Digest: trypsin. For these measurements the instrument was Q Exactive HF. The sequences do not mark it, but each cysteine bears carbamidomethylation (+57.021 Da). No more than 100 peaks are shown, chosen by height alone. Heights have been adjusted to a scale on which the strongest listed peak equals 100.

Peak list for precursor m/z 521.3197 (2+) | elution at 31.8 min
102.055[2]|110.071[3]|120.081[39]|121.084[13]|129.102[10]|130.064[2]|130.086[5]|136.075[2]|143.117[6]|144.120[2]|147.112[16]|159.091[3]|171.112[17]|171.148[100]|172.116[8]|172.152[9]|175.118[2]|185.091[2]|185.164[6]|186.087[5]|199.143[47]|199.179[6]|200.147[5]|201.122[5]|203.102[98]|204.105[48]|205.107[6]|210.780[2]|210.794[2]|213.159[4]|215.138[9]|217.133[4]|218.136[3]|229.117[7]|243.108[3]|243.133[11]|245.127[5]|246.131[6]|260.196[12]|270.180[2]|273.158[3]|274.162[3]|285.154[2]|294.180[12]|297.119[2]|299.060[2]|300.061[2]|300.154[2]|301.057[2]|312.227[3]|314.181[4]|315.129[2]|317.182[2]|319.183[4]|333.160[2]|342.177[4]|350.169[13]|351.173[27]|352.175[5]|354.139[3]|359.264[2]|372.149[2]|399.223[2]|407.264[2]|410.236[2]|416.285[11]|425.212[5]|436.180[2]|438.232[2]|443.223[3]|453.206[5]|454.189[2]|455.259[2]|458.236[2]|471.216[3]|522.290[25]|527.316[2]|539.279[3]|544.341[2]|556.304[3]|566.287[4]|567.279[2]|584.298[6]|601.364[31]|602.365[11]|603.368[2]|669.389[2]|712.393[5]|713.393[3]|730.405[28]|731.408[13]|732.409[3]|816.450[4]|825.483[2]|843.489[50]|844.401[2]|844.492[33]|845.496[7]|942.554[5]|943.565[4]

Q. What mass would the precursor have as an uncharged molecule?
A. 1040.625 Da, obtained as 2 × (m/z − 1.00728).

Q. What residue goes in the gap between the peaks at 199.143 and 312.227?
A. Spacing 113.084 -> leucine or isoleucine (L/I), residue mass 113.084.

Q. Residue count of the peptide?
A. 10 amino acid residues.

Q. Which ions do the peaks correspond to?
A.
- y1 +K, 147.112
- y2 +I, 260.196
- y3 +V, 359.264
- y4 +G, 416.285
- y5 +Q, 544.341
- y6 +G, 601.364
- y7 +E, 730.405
- y8 +L, 843.489
- y9 +V, 942.554
- b2 +VV, 199.143
- b3 +L, 312.227
- y1-H2O, 129.102
- y1-NH3, 130.086
- y5-NH3, 527.316
- y7-H2O, 712.393
- y8-H2O, 825.483
- a2, 171.148
- int. VL-CO, 185.164
- int. GQ, 186.087
- int. VL, 213.159
- int. LE-CO, 215.138
- int. GQG, 243.108
- int. LE, 243.133
- int. GVI, 270.180
- int. QGV, 285.154
- int. EGQ-H2O, 297.119
- int. LEG, 300.154
- int. EGQ, 315.129
- int. GQGV, 342.177
- int. EGQG, 372.149
- int. VLEG, 399.223
- imm. E, 102.055
- a2 13C, 172.152
- b2 13C, 200.147
- y6 13C, 602.365
- y6 13C2, 603.368
- y7-H2O 13C, 713.393
- y7 13C, 731.408
- y7 13C2, 732.409
- y8 13C, 844.492
- y8 13C2, 845.496
- y9 13C, 943.565

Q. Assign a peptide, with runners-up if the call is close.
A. VVLEGQGVIK 0.99

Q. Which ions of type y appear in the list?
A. y1, y2, y3, y4, y5, y6, y7, y8 and y9.

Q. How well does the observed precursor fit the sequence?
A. The calculated m/z comes out at 521.3188, for an error of +1.8 ppm.